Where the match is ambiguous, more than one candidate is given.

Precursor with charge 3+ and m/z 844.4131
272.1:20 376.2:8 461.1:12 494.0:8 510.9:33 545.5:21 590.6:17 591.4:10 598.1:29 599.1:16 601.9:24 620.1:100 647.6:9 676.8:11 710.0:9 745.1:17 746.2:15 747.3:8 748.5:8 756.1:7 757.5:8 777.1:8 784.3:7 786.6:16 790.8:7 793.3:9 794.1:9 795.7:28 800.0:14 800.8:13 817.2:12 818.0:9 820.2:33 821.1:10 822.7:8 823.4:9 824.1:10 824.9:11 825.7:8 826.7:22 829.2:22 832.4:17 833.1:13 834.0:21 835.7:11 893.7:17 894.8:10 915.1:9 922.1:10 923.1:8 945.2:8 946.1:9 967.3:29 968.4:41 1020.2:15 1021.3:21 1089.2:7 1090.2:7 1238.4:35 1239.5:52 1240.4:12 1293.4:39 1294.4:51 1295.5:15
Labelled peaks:
272.1  y2+
494.0  b2+
510.9  b7++
598.1  y5+
620.1  y11++
745.1  y6+
756.1  y13++
794.1  b12++
893.7  b14++
945.2  y8+
967.3  b15++ or b16-H3PO4++
1020.2  b7+
1238.4  y11+
1293.4  b9+
Best candidate: [TMT6plex]-S[Phospho]PGEQLVC[Carbamidomethyl]LPPVEAFPNDPR
Reliability: 0.98
PTMs: a TMT 6/10/11-plex tag on the N-terminus, phosphorylation on S1 and carbamidomethylation on C8; Elemental formula: C106[13C]4H173N27[15N]O36PS; Mass error: +1.8 ppm; Cleavages seen: 7 of 19; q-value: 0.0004; Protein match: Isoform 2 of Protein TASOR (Tasor, Q69ZR9-2); Protein positions: 928-947; Organism: Mus musculus; Measured neutral mass: 2530.217 Da

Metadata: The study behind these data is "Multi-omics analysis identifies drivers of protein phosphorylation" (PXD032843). In terms of species, the sample is from Mus musculus. Experimental condition: strain: Collaborative Cross strains (mixed in multiplex); material: liver; treatment: fasted 6 hours; extract: Fe-NTA phosphopeptide enrichment; multiplexed samples: male and female mice of 58 Collaborative Cross strains plus pooled reference. Proteins were digested with trypsin. MS2 fragmentation method: CID. Low-resolution MS/MS; allow 0.5 m/z on fragment masses.